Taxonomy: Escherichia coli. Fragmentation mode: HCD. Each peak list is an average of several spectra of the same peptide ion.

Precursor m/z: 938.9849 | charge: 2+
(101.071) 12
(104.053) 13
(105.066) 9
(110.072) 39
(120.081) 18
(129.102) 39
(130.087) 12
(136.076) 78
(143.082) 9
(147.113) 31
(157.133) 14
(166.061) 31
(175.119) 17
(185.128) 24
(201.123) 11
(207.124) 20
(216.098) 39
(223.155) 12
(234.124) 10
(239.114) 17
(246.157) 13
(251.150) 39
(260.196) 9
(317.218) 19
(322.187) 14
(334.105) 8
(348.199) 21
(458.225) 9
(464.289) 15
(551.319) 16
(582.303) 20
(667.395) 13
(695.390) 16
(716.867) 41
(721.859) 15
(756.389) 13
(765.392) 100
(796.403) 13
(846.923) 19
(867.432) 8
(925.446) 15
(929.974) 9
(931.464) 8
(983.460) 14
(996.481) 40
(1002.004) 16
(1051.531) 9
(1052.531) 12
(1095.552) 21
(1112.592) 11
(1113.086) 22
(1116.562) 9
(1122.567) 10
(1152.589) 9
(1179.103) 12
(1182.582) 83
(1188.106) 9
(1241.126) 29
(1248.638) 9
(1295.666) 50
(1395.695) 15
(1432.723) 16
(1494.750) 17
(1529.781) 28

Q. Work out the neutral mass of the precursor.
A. 1875.955 Da, which is the difference m/z − 1.00728 multiplied by 2.

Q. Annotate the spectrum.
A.
| m/z | ion |
|---|---|
| 147.113 | y(1) |
| 260.196 | y(2) |
| 317.218 | y(3) |
| 464.289 | y(4) |
| 551.319 | y(5) |
| 796.403 | y(7) |
| 925.446 | y(8) |
| 996.481 | y(9) |
| 1095.552 | y(10) |
| 1182.582 | y(11) |
| 1295.666 | y(12) |
| 1432.723 | y(13) |
| 716.867 | y(13)++ |
| 1529.781 | y(14) |
| 765.392 | y(14)++ |
| 846.923 | y(15)++ |
| 185.128 | b(2) |
| 582.303 | b(5) |
| 695.390 | b(6) |
| 129.102 | y(1)-H2O |
| 130.087 | y(1)-NH3 |
| 756.389 | y(14)-H2O++ |
| 157.133 | a(2) |
| 667.395 | a(6) |
| 929.974 | prec-H2O++ |
| 201.123 | internal LS |
| 223.155 | internal HL-CO |
| 251.150 | internal HL |
| 348.199 | internal PHL |
| 104.053 | immonium M |
| 110.072 | immonium H |
| 120.081 | immonium F |
| 136.076 | immonium Y |

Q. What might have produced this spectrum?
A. ALYPHLSVAENMSFGLK
Confidence in the match: high, 99%

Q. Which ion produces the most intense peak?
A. It is y(14)++ at m/z 765.392: the last 14 residues (PHLSVAENMSFGLK), charge 2+.